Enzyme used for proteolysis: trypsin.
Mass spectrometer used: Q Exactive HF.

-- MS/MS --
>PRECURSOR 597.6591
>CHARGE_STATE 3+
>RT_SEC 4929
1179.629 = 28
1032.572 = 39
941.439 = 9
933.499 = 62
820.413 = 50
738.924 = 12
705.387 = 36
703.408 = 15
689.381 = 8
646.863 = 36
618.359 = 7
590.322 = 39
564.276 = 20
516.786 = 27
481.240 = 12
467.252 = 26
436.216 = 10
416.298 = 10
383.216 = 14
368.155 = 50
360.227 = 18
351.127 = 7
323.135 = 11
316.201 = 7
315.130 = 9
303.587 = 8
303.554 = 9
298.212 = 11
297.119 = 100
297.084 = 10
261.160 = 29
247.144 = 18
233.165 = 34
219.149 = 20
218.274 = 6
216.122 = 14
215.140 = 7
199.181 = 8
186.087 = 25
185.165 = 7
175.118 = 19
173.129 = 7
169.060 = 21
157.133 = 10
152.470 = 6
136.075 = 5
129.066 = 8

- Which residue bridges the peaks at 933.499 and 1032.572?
  The spacing comes out at 99.073. That corresponds to valine (V), residue mass 99.068.

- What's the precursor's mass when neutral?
  It is 1789.955 Da, since (m/z − 1.00728) × 3 gives that value.

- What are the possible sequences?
  EGQAIIFVIDSSDKLR [very high, 99%]

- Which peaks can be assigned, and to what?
  175.118 y1 | 416.298 y3 | 618.359 y5 | 705.387 y6 | 820.413 y7 | 933.499 y8 | 467.252 y8^2 | 1032.572 y9 | 516.786 y9^2 | 1179.629 y10 | 590.322 y10^2 | 646.863 y11^2 | 703.408 y12^2 | 738.924 y13^2 | 315.130 b3 | 169.060 b2-18 | 297.119 b3-18 | 368.155 b4-18 | 481.240 b5-18 | 186.087 int. GQ | 219.149 int. FV-28 | 233.165 int. IF-28 | 247.144 int. FV | 261.160 int. IF | 298.212 int. AII | 360.227 int. IFV